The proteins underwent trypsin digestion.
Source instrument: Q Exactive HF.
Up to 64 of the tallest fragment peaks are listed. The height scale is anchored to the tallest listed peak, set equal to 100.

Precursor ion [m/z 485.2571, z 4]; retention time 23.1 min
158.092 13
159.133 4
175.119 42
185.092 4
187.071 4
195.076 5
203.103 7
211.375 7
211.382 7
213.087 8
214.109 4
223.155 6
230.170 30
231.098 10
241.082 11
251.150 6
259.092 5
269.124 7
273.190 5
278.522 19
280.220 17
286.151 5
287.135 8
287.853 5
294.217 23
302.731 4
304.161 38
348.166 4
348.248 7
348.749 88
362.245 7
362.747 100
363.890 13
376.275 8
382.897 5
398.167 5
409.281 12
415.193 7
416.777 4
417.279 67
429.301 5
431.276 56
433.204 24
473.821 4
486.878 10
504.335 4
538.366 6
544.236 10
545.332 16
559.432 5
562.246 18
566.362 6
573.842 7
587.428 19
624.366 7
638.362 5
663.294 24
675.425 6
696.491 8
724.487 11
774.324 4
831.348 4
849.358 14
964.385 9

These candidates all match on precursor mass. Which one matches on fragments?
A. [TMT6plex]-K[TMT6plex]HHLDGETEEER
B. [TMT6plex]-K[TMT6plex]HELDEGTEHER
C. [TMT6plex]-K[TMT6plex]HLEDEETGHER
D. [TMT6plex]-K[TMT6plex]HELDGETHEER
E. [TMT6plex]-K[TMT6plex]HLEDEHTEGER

Answer: A
Matched b and y ions: 18 for A, 6 for B, 6 for C, 7 for D and 6 for E.

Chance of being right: 0.99
Peak labels: 158.09 (y1-NH3) | 175.12 (y1) | 187.07 (int GE) | 203.10 (int ET-CO) | 213.09 (int ET-H2O) | 223.16 (int HL-CO) | 230.17 (intact tag) | 231.10 (int ET) | 241.08 (int EE-H2O) | 251.15 (int HL) | 259.09 (int EE) | 286.15 (y2-H2O) | 287.14 (y2-NH3) | 287.85 (b3³⁺) | 294.22 (b1²⁺) | 304.16 (y2) | 362.75 (b2²⁺) | 363.89 (b5³⁺) | 382.90 (b6³⁺) | 415.19 (y3-H2O) | 431.28 (b3²⁺) | 433.20 (y3) | 544.24 (y4-H2O) | 545.33 (b5²⁺) | 559.43 (a1) | 562.25 (y4) | 573.84 (b6²⁺) | 587.43 (b1) | 638.36 (b7²⁺) | 663.29 (y5) | 696.49 (a2) | 724.49 (b2) | 774.32 (y6-H2O) | 831.35 (y7-H2O) | 849.36 (y7) | 964.39 (y8)